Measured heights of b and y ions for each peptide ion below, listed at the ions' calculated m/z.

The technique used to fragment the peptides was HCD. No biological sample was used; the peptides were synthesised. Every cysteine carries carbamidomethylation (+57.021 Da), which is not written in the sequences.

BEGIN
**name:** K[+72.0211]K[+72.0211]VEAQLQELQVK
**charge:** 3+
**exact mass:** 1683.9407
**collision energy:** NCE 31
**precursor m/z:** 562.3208
Ion m/z	Relative	annotation
147.11	1000	y1
201.12	164	b2²⁺
244.17	20	y4²⁺
246.18	118	y2
315.18	19	b4²⁺
350.70	30	b5²⁺
374.24	122	y3
401.24	182	b2
414.73	15	b6²⁺
471.27	38	b7²⁺
487.32	165	y4
493.29	37	y8²⁺
500.31	88	b3
535.30	20	b8²⁺
593.33	20	y10²⁺
616.37	322	y5
629.35	209	b4
700.39	93	b5
744.43	202	y6
828.45	142	b6
857.51	105	y7
941.53	7	b7
END

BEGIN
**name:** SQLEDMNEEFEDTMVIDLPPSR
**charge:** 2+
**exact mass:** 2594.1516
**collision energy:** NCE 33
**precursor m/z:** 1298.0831
Ion m/z	Relative	annotation
175.12	146	y1
216.10	289	b2
329.18	90	b3
359.20	118	y3
456.26	1000	y4
569.34	755	y5
684.37	102	y6
797.45	153	y7
896.52	95	y8
1243.64	94	y11
1372.68	105	y12
1519.75	97	y13
1648.79	125	y14
END

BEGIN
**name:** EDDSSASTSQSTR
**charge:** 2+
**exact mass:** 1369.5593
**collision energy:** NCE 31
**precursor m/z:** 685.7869
Ion m/z	Relative	annotation
175.12	295	y1
245.08	32	b2
363.20	125	y3
447.14	99	b4
534.17	94	b5
578.29	425	y5
621.27	375	y12²⁺
679.34	949	y6
766.37	822	y7
837.41	1000	y8
924.44	338	y9
1126.50	370	y11
1241.52	159	y12
END

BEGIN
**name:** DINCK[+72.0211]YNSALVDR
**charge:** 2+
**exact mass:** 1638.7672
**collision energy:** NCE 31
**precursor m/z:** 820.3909
Ion m/z	Relative	annotation
175.12	1000	y1
229.12	170	b2
290.15	106	y2
343.16	226	b3
389.21	148	y3
502.30	137	y4
573.34	119	y5
660.37	68	y6
675.82	128	b11²⁺
774.41	248	y7
937.47	380	y8
1137.59	199	y9
1251.57	27	b10
END

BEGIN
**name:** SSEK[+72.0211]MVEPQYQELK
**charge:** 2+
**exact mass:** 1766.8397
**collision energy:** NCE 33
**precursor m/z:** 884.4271
Ion m/z	Relative	annotation
147.11	185	y1
260.20	95	y2
389.24	141	y3
504.23	431	b4
517.30	187	y4
635.27	192	b5
680.36	283	y5
905.47	1000	y7
1034.52	315	y8
1133.58	333	y9
1264.62	193	y10
END

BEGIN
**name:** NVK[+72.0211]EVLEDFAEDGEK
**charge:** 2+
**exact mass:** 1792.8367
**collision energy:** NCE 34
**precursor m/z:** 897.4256
Ion m/z	Relative	annotation
147.11	199	y1
214.12	243	b2
276.16	59	y2
333.18	392	y3
414.23	770	b3
448.20	351	y4
543.28	321	b4
577.25	275	y5
642.35	82	b5
648.28	296	y6
795.35	428	y7
910.38	461	y8
1039.42	654	y9
1152.51	1000	y10
1251.57	628	y11
1380.62	576	y12
1580.73	307	y13
END

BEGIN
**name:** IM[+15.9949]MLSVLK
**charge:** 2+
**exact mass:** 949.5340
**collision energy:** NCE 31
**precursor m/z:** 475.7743
Ion m/z	Relative	annotation
147.11	818	y1
260.20	417	y2
261.13	805	b2
359.27	123	y3
392.17	295	b3
419.23	110	y7²⁺
446.30	334	y4
505.25	79	b4
559.38	319	y5
690.42	1000	y6
691.35	93	b6
837.46	570	y7
END

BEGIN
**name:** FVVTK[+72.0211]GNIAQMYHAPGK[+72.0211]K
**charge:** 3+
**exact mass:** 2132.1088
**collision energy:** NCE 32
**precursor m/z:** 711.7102
Ion m/z	Relative	annotation
147.11	374	y1
247.14	1000	b2
346.21	608	b3
355.20	25	y6²⁺
501.30	482	y4
566.28	288	y9²⁺
572.34	262	y5
601.80	122	y10²⁺
631.33	41	b11²⁺
647.38	207	b5
658.34	112	y11²⁺
709.40	127	y6
712.87	279	b12²⁺
743.88	320	y13²⁺
818.44	149	b7
843.94	326	y14²⁺
894.46	230	y15²⁺
993.53	115	y17²⁺
1003.50	225	y8
1131.56	156	y9
1202.60	148	y10
1261.66	108	b11
1429.73	34	y12
END

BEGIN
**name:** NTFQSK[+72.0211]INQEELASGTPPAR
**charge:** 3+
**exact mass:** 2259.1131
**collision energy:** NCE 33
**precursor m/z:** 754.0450
Ion m/z	Relative	annotation
175.12	531	y1
216.10	272	b2
220.63	23	y4²⁺
246.16	25	y2
343.21	72	y3
363.17	104	b3
440.26	635	y4
491.22	133	b4
541.31	165	y5
578.26	63	b5
598.33	583	y6
631.80	76	b10²⁺
685.36	1000	y7
756.40	722	y8
778.37	146	b6
869.48	319	y9
891.46	118	b7
998.53	225	y10
1005.50	36	b8
1127.57	121	y11
1133.56	66	b9
1262.60	73	b10
1391.64	70	b11
END

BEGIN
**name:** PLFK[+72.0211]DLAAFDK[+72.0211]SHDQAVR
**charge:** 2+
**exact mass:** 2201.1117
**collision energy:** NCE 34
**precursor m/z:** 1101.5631
Ion m/z	Relative	annotation
175.12	421	y1
211.14	895	b2
274.19	75	y2
345.22	97	y3
358.21	412	b3
473.28	796	y4
558.33	347	b4
588.31	186	y5
673.36	685	b5
725.37	195	y6
786.44	153	b6
812.40	340	y7
822.90	34	y14²⁺
857.48	137	b7
922.96	56	y15²⁺
928.51	84	b8
996.49	63	y16²⁺
1012.52	673	y8
1014.51	56	b17²⁺
1075.58	36	b9
1127.54	447	y9
1190.61	38	b10
1274.61	685	y10
1345.65	1000	y11
1416.69	912	y12
1529.77	394	y13
1644.80	472	y14
1729.84	59	b14
1844.91	142	y15
1991.98	52	y16
END

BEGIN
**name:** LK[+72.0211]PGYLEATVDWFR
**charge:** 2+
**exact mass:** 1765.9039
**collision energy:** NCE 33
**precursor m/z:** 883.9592
Ion m/z	Relative	annotation
175.12	93	y1
314.21	264	b2
322.19	36	y2
411.26	8	b3
468.28	6	b4
508.27	336	y3
623.29	61	y4
722.36	65	y5
723.37	18	b12²⁺
727.36	124	y12²⁺
823.41	151	y6
827.42	13	y13²⁺
894.45	295	y7
1023.49	346	y8
1136.57	239	y9
1299.64	90	y10
1356.66	147	y11
1453.71	1000	y12
END

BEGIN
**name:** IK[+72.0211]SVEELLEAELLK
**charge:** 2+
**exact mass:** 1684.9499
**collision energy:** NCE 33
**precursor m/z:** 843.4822
Ion m/z	Relative	annotation
147.11	107	y1
260.20	133	y2
314.21	842	b2
373.28	132	y3
401.24	394	b3
492.78	34	b8²⁺
500.31	24	b4
502.32	161	y4
557.31	74	b9²⁺
573.36	300	y5
629.35	19	b5
643.37	16	y11²⁺
702.40	238	y6
758.39	26	b6
786.94	18	y13²⁺
815.49	309	y7
928.57	217	y8
1057.61	324	y9
1186.66	470	y10
1285.72	251	y11
1372.76	1000	y12
1572.87	54	y13
END

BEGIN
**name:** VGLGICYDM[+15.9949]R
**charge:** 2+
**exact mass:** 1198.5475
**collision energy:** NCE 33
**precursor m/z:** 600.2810
Ion m/z	Relative	annotation
157.10	364	b2
175.12	445	y1
270.18	196	b3
322.15	1000	y2
327.20	546	b4
437.18	462	y3
440.29	49	b5
465.69	462	y7²⁺
550.75	112	y9²⁺
600.24	725	y4
930.38	422	y7
1100.49	112	y9
END

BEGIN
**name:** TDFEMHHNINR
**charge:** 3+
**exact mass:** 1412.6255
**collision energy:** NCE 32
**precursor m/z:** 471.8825
Ion m/z	Relative	annotation
175.12	1000	y1
217.08	247	b2
289.16	34	y2
395.71	365	y6²⁺
402.25	52	y3
461.23	86	y7²⁺
516.29	259	y4
525.75	150	y8²⁺
599.28	318	y9²⁺
653.35	522	y5
656.80	285	y10²⁺
790.41	42	y6
921.45	53	y7
1050.49	87	y8
END